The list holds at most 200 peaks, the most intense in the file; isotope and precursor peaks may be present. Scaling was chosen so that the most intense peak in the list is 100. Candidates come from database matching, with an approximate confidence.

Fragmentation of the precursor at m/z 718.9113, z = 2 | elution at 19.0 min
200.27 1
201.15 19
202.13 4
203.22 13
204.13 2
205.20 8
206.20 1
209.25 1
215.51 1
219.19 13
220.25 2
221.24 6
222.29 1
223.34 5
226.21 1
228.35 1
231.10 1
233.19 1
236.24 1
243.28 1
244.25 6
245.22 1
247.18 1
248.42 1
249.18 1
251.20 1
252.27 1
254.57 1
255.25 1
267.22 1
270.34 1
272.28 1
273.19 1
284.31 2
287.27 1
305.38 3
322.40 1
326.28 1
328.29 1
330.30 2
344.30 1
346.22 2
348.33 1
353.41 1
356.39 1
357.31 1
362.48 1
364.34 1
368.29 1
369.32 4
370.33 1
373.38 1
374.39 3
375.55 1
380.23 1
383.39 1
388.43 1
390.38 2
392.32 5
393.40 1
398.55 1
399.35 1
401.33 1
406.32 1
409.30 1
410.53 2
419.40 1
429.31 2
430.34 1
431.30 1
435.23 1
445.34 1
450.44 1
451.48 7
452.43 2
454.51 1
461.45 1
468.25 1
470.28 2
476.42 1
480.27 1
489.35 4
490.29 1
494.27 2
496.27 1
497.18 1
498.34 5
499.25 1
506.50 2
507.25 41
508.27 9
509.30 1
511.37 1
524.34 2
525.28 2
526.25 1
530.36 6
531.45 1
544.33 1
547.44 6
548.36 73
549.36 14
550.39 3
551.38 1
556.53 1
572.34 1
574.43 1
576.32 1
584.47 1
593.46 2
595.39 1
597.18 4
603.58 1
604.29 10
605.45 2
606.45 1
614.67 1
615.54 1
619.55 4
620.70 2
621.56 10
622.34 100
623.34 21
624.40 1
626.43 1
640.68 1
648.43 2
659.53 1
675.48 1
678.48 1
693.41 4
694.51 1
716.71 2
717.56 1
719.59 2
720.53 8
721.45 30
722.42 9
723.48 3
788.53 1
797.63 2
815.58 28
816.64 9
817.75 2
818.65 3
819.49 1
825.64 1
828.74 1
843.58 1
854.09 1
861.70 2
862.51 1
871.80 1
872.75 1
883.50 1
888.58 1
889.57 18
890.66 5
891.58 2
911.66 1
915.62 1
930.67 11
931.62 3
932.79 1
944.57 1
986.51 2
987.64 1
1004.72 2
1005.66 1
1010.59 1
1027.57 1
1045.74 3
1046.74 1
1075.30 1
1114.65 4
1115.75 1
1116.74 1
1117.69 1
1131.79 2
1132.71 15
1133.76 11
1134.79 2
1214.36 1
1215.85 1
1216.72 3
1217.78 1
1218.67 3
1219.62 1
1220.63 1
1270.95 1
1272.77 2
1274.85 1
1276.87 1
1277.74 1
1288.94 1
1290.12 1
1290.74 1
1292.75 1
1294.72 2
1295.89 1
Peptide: (+304.21)-SDDVPAPK(+304.21)
Assignment confidence: 99%
Modifications: an iTRAQ 8-plex tag on the N-terminus and an iTRAQ 8-plex tag on K8; Mass error: -3.6 ppm; Matched intensity: 59%; Source protein: Fibronectin (Fn1, P04937); Observed mass: 1435.808 Da; Stretches of unproven order: none
What each peak is:
m/z 392.32: b1
m/z 393.40: b1+i
m/z 451.48: y1
m/z 452.43: y1+i
m/z 489.35: b2-H2O
m/z 490.29: b2-H2O+i
m/z 507.25: b2
m/z 508.27: b2+i
m/z 530.36: y2-H2O
m/z 531.45: y2-H2O+i
m/z 548.36: y2
m/z 549.36: y2+i
m/z 604.29: b3-H2O
m/z 605.45: b3-H2O+i
m/z 619.55: y3
m/z 620.70: y3+i
m/z 622.34: b3
m/z 623.34: b3+i
m/z 693.41: a4
m/z 716.71: y4
m/z 717.56: y4+i
m/z 721.45: b4
m/z 722.42: b4+i
m/z 815.58: y5
m/z 816.64: y5+i
m/z 818.65: b5
m/z 819.49: b5+i
m/z 889.57: b6
m/z 890.66: b6+i
m/z 930.67: y6
m/z 931.62: y6+i
m/z 1045.74: y7
m/z 1046.74: y7+i

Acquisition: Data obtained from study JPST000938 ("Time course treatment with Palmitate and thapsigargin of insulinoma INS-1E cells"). The sample was sourced from Rattus rattus. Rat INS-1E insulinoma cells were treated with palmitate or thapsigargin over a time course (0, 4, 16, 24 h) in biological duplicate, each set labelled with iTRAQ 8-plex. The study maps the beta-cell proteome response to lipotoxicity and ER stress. The sample: material: INS-1E insulinoma cells; strain: INS-1E. Digest: trypsin. Acquired on LTQ Orbitrap Velos with CID. Expect fragment mass errors of up to 0.5 m/z.